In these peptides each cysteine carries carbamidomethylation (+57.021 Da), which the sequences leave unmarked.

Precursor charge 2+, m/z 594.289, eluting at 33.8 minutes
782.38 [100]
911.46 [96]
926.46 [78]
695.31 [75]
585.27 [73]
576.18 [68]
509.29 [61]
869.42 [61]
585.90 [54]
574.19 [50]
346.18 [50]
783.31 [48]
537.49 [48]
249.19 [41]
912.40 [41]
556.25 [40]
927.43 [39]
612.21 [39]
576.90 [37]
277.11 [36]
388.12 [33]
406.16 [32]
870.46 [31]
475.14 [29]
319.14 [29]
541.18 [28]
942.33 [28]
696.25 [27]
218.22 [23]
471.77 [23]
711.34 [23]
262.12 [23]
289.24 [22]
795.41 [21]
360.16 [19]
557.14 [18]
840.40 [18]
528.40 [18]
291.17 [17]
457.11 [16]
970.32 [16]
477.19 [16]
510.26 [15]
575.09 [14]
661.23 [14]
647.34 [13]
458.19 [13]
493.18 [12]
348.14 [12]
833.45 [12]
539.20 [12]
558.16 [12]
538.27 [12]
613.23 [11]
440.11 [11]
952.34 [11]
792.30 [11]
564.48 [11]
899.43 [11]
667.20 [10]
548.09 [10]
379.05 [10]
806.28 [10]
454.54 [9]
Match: GGFGSSVSYGAAK
Confidence in the match: 0.99
Competing matches: none close
Mods: none | Formula: C52H78N14O18 | Calculated mass: 1186.5619 Da | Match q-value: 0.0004 | Source protein: Keratin, type II cytoskeletal 79 (Krt79, Q8VED5) | Precursor neutral mass: 1186.563 Da | Stretches of unproven order: V7-S8, A12-K13
Peaks accounted for:
* 218.22 = y2
* 289.24 = y3
* 346.18 = y4
* 509.29 = y5
* 695.31 = y7
* 348.14 = y7^2
* 782.38 = y8
* 869.42 = y9
* 926.46 = y10
* 537.49 = y11^2
* 262.12 = b3
* 319.14 = b4
* 406.16 = b5
* 493.18 = b6
* 899.43 = b10
* 970.32 = b11
* 388.12 = b5-18
* 475.14 = b6-18
* 661.23 = b8-18
* 952.34 = b11-18
* 291.17 = a4
* 585.27 = precursor-18^2
* 510.26 = y5 M+1
* 696.25 = y7 M+1
* 783.31 = y8 M+1
* 870.46 = y9 M+1
* 927.43 = y10 M+1

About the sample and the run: The sample under study is from Mus musculus. Sample conditions: treatment: pulsed SILAC heavy lysine diet. Cleaved with trypsin. Fragmentation mode: CID. Fragment m/z values are accurate only to about 0.5.